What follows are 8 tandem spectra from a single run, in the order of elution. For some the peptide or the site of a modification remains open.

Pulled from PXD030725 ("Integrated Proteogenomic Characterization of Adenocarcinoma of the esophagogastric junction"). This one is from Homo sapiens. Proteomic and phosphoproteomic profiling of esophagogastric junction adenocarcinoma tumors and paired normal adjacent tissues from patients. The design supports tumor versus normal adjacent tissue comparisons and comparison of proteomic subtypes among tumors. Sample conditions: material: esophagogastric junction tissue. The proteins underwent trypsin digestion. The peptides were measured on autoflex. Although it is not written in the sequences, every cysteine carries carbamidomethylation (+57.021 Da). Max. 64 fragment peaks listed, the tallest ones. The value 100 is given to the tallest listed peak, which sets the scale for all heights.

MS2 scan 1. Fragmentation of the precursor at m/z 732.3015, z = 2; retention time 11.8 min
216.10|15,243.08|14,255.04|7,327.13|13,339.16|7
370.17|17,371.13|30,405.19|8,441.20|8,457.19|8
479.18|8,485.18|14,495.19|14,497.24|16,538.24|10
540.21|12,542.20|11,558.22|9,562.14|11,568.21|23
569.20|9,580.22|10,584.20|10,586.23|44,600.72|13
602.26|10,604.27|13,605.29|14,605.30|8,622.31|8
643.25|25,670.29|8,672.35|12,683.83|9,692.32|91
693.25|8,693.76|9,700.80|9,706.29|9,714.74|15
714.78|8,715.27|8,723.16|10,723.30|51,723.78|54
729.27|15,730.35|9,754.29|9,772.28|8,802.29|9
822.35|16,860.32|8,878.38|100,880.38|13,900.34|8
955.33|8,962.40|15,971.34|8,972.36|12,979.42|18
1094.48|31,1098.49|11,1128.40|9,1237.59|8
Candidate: (pyro)-QMQNTGESEASGNK
Confidence in the match: 0.99
Lower-ranked matches: n/a
Formula: C56H90N18O26S | Precursor error: -7.5 ppm | Intensity explained: 53% | Precursor neutral mass: 1462.588 Da
Peak assignments:
* 243.08 = b2
* 371.13 = b3
* 485.18 = b4
* 538.24 = y11-H2O^2
* 568.21 = b5-H2O
* 569.20 = b5-NH3
* 586.23 = b5
* 602.26 = y12-H2O^2
* 605.29 = y6
* 643.25 = b6
* 692.32 = y7
* 723.30 = p-H2O^2
* 723.78 = p-NH3^2
* 754.29 = b7-H2O
* 772.28 = b7
* 878.38 = y9
* 962.40 = y10-NH3
* 971.34 = b9-NH3
* 979.42 = y10

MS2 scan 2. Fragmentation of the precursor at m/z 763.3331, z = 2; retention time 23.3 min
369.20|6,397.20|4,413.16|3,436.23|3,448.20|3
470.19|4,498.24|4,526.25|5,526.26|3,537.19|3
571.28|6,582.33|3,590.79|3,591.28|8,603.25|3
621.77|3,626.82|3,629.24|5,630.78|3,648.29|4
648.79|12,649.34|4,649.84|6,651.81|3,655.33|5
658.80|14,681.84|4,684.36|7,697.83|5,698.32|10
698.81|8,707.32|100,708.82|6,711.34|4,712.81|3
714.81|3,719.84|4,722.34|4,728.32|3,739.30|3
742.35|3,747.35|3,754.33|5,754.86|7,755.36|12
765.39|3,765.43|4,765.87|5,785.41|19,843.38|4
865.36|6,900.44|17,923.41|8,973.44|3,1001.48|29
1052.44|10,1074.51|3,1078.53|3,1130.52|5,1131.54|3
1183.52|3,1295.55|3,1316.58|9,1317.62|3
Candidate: TEDKEFDDLEER
Confidence in the match: 0.90
Lower-ranked matches: n/a
Formula: C63H96N16O28 | Precursor error: -4.2 ppm | Intensity explained: 10% | Precursor neutral mass: 1524.652 Da
Peak assignments:
* 590.79 = y9^2
* 603.25 = b5
* 648.29 = y10^2
* 712.81 = y11^2
* 754.33 = p-H2O^2
* 865.36 = b7
* 923.41 = y7
* 1052.44 = y8
* 1295.55 = y10
Probably mixed in: IPGEETDTIQHMR, charge 2, m/z 763.86; its peaks: b4 397.20, b5 526.25, y5 684.36, y6 785.41, y7 900.44, y8 1001.48, y9 1130.52, y11 1316.58

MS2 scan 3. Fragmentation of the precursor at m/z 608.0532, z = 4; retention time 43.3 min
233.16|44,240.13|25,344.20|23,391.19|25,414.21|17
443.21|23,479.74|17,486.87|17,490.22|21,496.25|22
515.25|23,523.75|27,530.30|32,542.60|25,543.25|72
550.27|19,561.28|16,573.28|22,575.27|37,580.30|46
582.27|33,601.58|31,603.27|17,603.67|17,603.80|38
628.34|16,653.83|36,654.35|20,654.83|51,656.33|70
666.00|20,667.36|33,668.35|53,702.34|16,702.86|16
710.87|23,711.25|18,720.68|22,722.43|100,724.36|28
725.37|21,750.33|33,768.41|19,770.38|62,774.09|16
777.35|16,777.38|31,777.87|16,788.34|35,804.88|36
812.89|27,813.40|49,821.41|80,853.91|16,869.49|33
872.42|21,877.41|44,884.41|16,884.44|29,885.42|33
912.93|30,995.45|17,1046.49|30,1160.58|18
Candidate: LGTYGLAEAGGYLHTAEGTHSPAR
Confidence in the match: 0.90
Lower-ranked matches: n/a
Formula: C106H161N31O35 | Precursor error: +2.7 ppm | Intensity explained: 21% | Precursor neutral mass: 2428.184 Da
Peak assignments:
* 550.27 = y5-NH3
* 573.28 = y11-H2O^2
* 582.27 = y11^2
* 603.80 = p-NH3^4
* 668.35 = y6
* 702.34 = b14^2
* 725.37 = y7
* 777.38 = y15^2
* 812.89 = y16^2
* 813.40 = y16^2 isotope
* 872.42 = b18-H2O^2
* 877.41 = y17^2
* 912.93 = y18^2

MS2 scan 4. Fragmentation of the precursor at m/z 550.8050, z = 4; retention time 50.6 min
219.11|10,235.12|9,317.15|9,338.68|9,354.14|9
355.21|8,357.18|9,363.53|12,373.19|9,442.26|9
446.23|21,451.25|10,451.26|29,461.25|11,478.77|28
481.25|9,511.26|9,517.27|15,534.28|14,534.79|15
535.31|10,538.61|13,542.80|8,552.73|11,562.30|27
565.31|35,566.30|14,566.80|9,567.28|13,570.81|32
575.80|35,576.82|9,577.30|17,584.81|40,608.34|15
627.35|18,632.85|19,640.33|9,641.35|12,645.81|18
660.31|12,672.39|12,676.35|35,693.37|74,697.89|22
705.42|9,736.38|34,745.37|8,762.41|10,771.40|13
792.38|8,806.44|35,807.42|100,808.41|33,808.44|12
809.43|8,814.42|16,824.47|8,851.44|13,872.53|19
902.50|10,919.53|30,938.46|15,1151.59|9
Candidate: LPAELGPQLLHKIIDGICGR
Confidence in the match: 0.60
Lower-ranked matches: n/a
Precursor neutral mass: 2199.191 Da
Peak assignments:
* 575.80 = y10-H2O^2
* 576.82 = b11-NH3^2
* 584.81 = y10^2
* 632.85 = y11-NH3^2
* 641.35 = y11^2
* 697.89 = y12^2
* 806.44 = b8
* 902.50 = b9-NH3
* 919.53 = b9
* 1151.59 = y10-NH3

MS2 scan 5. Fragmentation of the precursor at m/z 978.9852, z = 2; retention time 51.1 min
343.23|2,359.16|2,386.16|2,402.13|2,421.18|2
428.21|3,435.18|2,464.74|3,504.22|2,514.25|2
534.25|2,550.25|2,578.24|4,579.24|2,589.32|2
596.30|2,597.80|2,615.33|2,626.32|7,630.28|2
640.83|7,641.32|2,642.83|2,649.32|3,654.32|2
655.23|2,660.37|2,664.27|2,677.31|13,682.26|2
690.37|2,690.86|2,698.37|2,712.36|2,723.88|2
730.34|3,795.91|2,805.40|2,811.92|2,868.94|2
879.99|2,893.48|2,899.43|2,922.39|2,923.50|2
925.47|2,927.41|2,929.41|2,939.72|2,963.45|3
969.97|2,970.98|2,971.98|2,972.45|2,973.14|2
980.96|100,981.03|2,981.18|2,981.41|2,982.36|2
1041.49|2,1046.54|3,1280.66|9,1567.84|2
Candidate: GYDELVPHQISVVSEER
Confidence in the match: 0.90
Lower-ranked matches: n/a
Formula: C85H133N23O30 | Precursor error: -1.5 ppm | Intensity explained: 19% | Precursor neutral mass: 1955.956 Da
Peak assignments:
* 550.25 = a5
* 578.24 = b5
* 640.83 = y11^2
* 649.32 = a6
* 677.31 = b6
* 690.37 = y12^2
* 805.40 = y7
* 868.94 = y15^2
* 969.97 = p-H2O^2
* 1046.54 = y9
* 1280.66 = y11

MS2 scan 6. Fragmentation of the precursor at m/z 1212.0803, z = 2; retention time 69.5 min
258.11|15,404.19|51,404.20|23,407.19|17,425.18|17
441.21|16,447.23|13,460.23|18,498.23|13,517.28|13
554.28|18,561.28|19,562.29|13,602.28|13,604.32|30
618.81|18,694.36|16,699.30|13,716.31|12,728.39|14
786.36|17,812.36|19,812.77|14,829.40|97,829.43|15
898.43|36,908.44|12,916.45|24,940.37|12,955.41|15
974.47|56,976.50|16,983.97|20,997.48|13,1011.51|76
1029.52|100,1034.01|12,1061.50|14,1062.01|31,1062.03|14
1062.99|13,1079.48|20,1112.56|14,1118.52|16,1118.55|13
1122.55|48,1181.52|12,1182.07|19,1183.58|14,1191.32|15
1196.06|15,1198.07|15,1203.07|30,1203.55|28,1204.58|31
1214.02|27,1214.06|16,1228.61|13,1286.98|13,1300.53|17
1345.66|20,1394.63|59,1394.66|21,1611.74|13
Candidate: DSVGVSGNLSLPTTEEFEDDAIK
Confidence in the match: 0.90
Lower-ranked matches: n/a
Formula: C103H163N25O42 | Precursor error: +3.0 ppm | Intensity explained: 41% | Precursor neutral mass: 2422.146 Da
Peak assignments:
* 561.28 = y5
* 602.28 = b7
* 699.30 = b8-NH3
* 716.31 = b8
* 812.36 = b9-NH3
* 829.40 = b9
* 898.43 = b10-H2O
* 974.47 = y18-H2O^2
* 1011.51 = b11-H2O
* 1029.52 = b11
* 1061.50 = y20^2
* 1062.01 = y20^2 isotope
* 1203.07 = p-H2O^2
* 1203.55 = p-NH3^2
* 1394.63 = y12

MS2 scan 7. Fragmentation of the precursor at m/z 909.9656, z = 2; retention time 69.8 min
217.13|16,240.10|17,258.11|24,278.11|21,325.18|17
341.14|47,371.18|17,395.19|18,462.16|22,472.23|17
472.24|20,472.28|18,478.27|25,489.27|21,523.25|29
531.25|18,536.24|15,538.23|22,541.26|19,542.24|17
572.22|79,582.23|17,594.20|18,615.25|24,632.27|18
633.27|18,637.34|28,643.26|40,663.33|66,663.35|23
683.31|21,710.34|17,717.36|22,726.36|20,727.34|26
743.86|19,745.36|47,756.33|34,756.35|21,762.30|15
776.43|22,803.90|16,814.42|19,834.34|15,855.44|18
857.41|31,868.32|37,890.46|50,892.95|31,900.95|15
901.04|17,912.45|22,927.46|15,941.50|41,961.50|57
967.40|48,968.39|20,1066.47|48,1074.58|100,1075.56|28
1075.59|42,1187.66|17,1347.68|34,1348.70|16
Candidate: EQTLCILANIADGTTAK
Confidence in the match: 0.99
Lower-ranked matches: n/a
Formula: C76H131N21O28S | Precursor error: -1.5 ppm | Intensity explained: 36% | Precursor neutral mass: 1817.917 Da
Peak assignments:
* 240.10 = b2-H2O
* 258.11 = b2
* 341.14 = b3-H2O
* 472.24 = b4
* 615.25 = b5-NH3
* 632.27 = b5
* 663.33 = y7
* 717.36 = a6
* 727.34 = b6-H2O
* 745.36 = b6
* 776.43 = y8
* 890.46 = y9
* 900.95 = p-H2O^2
* 912.45 = b8-NH3
* 961.50 = y10
* 1074.58 = y11
* 1187.66 = y12
* 1347.68 = y13

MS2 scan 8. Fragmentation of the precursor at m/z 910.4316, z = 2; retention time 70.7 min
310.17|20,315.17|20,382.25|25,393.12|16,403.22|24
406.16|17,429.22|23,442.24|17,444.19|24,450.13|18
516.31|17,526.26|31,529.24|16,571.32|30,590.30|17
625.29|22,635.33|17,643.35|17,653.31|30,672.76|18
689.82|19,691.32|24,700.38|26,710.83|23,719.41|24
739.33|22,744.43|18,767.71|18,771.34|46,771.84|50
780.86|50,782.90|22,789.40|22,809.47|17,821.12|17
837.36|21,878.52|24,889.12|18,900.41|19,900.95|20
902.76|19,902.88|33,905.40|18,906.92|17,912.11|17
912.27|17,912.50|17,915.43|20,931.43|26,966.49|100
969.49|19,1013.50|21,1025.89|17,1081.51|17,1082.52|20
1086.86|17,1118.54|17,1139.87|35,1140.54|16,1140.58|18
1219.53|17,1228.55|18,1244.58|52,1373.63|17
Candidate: FIWEYDPTLESTYR
Confidence in the match: 0.90
Lower-ranked matches: n/a
Formula: C86H118N18O26 | Precursor error: +1.2 ppm | Intensity explained: 24% | Precursor neutral mass: 1818.849 Da
Peak assignments:
* 526.26 = y4
* 739.33 = b5
* 771.34 = y12-H2O^2
* 771.84 = y12-NH3^2
* 966.49 = y8
* 1081.51 = y9
* 1082.52 = y9 isotope
* 1244.58 = y10
* 1373.63 = y11